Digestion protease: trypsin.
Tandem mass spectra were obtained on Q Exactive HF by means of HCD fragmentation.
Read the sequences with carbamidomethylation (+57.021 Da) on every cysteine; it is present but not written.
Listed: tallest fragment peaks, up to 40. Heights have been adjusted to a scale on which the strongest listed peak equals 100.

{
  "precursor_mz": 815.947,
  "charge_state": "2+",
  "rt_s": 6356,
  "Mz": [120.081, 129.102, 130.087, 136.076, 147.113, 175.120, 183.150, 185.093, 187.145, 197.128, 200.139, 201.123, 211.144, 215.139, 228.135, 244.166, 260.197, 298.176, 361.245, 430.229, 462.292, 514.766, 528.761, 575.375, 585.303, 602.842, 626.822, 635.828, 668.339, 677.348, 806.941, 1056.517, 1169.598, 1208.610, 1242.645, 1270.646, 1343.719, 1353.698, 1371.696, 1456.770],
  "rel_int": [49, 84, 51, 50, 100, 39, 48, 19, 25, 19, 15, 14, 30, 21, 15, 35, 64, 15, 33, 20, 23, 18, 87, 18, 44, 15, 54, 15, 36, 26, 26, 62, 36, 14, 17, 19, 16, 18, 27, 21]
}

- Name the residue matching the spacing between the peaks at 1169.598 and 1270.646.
  It works out to 101.048, which fits threonine (T) (residue mass 101.048).

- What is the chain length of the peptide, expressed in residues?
  14 amino acid residues.

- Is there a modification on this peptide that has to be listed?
  None to report.

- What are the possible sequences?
  PLTDRVNMELTTLK (99%)

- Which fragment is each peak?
  129.102 (y1-H2O) | 130.087 (y1-NH3) | 147.113 (y1) | 183.150 (a2) | 187.145 (int LT-CO) | 197.128 (int LT-H2O) | 211.144 (b2) | 215.139 (int LT) | 260.197 (y2) | 361.245 (y3) | 462.292 (y4) | 528.761 (b9²⁺) | 575.375 (y5) | 585.303 (b10²⁺) | 602.842 (y10²⁺) | 626.822 (b11-H2O²⁺) | 635.828 (b11²⁺) | 677.348 (b12-H2O²⁺) | 806.941 (p-H2O²⁺) | 1056.517 (b9) | 1169.598 (b10) | 1242.645 (a11) | 1270.646 (b11) | 1371.696 (b12)